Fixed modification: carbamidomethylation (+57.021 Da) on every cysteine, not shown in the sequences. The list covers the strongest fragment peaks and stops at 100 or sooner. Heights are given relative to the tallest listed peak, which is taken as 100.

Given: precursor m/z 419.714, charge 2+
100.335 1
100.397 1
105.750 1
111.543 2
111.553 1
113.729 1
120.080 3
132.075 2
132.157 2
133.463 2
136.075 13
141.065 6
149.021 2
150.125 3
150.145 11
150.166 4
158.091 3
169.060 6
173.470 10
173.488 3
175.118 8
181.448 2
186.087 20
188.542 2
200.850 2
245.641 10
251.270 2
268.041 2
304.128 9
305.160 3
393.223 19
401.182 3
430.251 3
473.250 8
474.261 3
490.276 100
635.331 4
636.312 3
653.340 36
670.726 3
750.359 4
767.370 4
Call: ANYPAFR
Confidence in the match: very high, 99%
Modifications: none
Neutral mass: 837.413 Da
Annotation: 120.080 imm. F | 136.075 imm. Y | 158.091 a2 | 169.060 b2-NH3 | 175.118 y1 | 186.087 b2 | 245.641 y4^2+ | 305.160 y2-NH3 | 393.223 y3 | 473.250 y4-NH3 | 490.276 y4 | 636.312 y5-NH3 | 653.340 y5 | 750.359 y6-NH3

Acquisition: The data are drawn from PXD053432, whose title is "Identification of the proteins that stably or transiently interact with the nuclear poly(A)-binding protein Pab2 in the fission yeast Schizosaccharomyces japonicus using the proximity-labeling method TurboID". The analysed material came from Schizosaccharomyces japonicus. The sample: material: vegetative cells; genotype: Pab2-TurboID fusion; treatment: bait: Pab2-TurboID proximity labeling; extract: streptavidin enrichment of biotinylated proteins. Enzyme used for proteolysis: trypsin. Measured on Orbitrap Fusion (HCD).